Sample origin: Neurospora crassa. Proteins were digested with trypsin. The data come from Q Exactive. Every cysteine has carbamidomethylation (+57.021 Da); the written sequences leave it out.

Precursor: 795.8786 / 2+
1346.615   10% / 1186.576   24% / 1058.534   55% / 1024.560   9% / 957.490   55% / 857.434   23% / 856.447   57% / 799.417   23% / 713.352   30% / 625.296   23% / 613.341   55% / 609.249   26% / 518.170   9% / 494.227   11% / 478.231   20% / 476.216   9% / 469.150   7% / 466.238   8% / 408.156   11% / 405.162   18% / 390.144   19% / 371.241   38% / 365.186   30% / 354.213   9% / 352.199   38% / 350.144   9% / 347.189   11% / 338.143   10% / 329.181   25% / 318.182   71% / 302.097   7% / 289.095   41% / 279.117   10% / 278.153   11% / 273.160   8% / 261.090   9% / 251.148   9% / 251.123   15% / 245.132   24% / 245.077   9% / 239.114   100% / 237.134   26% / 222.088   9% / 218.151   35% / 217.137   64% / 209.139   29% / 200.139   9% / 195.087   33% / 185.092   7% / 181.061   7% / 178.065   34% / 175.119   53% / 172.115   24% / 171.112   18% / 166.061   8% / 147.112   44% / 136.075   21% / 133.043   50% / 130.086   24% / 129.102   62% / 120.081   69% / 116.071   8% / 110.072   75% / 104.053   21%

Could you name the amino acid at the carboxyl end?
Arginine, symbol R.

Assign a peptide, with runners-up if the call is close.
MICQTTGWGGQPVR - 0.99

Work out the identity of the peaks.
104.053 imm. M
133.043 imm. C(cam)
175.119 y1
217.137 a2
245.132 b2
354.213 y3-NH3
371.241 y3
390.144 internal CQT
405.162 b3
613.341 y6
799.417 y7
856.447 y8
957.490 y9
1058.534 y10
1186.576 y11
1346.615 y12

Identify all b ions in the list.
b2 and b3.